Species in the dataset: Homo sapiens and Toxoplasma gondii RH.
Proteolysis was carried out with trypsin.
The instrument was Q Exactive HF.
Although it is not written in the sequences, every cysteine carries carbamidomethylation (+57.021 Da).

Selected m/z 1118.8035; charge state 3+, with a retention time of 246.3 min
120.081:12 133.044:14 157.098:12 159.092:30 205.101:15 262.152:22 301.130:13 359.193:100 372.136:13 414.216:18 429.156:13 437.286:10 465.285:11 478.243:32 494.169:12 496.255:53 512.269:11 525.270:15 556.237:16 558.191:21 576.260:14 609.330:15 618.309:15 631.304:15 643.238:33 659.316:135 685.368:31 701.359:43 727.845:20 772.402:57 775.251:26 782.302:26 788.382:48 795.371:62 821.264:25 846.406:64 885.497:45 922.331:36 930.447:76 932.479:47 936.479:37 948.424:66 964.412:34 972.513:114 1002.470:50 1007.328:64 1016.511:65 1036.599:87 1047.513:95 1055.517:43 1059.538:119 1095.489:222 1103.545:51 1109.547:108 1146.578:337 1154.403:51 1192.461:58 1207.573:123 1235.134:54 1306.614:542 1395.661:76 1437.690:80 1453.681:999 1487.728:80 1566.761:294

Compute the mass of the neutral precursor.
Take the m/z, subtract 1.00728, multiply what remains by 3, and you get 3353.389 Da.

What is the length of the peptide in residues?
The peptide is 29 residues long.

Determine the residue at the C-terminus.
Lysine, symbol K.

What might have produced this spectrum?
1. TMCGPGGCGEFCSSNWIFCSSSLIYHPDK (prob. 99%)

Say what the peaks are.
120.081 -> immonium F, 133.044 -> immonium C(cam), 159.092 -> immonium W, 205.101 -> a(2), 301.130 -> NW internal, 359.193 -> y(3), 372.136 -> CGPG internal, 414.216 -> NWI internal, 429.156 -> PGGCG internal, 478.243 -> y(4)-H2O, 494.169 -> CGEF internal, 496.255 -> y(4), 643.238 -> b(7)-H2O, 659.316 -> y(5), 772.402 -> y(6), 821.264 -> b(8), 885.497 -> y(7), 972.513 -> y(8), 1007.328 -> b(10), 1059.538 -> y(9), 1146.578 -> y(10), 1154.403 -> b(11), 1306.614 -> y(11), 1453.681 -> y(12), 1566.761 -> y(13)

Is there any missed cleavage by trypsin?
No missed cleavages.

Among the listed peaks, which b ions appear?
b8, b10 and b11.